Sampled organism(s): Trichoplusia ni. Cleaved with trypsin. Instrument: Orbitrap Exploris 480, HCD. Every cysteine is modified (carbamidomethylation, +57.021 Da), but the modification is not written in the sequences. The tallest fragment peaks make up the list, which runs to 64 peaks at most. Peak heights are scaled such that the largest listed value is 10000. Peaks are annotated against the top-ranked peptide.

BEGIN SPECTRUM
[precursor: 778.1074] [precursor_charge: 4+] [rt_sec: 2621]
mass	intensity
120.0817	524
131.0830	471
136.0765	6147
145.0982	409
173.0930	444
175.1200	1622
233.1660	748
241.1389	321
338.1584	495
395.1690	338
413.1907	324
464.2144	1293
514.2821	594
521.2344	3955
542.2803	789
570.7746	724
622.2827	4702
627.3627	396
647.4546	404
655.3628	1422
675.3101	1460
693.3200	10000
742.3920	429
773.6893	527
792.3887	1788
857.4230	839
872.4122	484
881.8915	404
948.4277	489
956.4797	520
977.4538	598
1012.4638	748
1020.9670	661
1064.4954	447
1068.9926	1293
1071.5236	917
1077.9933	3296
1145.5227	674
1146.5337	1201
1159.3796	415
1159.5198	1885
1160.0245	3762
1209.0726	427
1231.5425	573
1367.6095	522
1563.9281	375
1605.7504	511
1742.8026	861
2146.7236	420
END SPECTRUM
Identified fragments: 693.32 = y7; 136.08 = immonium Y; 622.28 = y6; 521.23 = y5; 1160.02 = b20++ iso1; 1077.99 = b19++; 1159.52 = b20++; 792.39 = y8; 175.12 = y1; 675.31 = y7-H2O; 655.36 = b6; 464.21 = y4; 1068.99 = b19-H2O++; 1071.52 = b10; 1742.80 = b15; 857.42 = b8; 542.28 = b5; 233.17 = a2; 1012.46 = b18-NH3++; 1020.97 = b18++; 977.45 = b17++; 514.28 = a5; 1231.54 = b11; 120.08 = immonium F; 1367.61 = y13; 956.48 = b9; 1605.75 = b14; 338.16 = y7-H2O++; 173.09 = internal AT; 742.39 = b7; 1209.07 = b21++; 145.10 = internal AT-CO; 881.89 = y16-NH3++; 627.36 = a6
Candidate peptides:
1) IFSGHLSDVDCVQFHPNSNYVATGSSDR	0.99
Calculated monoisotopic mass: 3108.3996 Da
Explained intensity: 88%
From protein: Transcription initiation factor TFIID subunit 5 (LOC113506436, A0A7E5WY38)
Protein positions: 475-502
Organism: Trichoplusia ni
Observed mass: 3108.400 Da
Residues the ladder does not order: I1-H5, V12-F14, P16-N17, S25-D27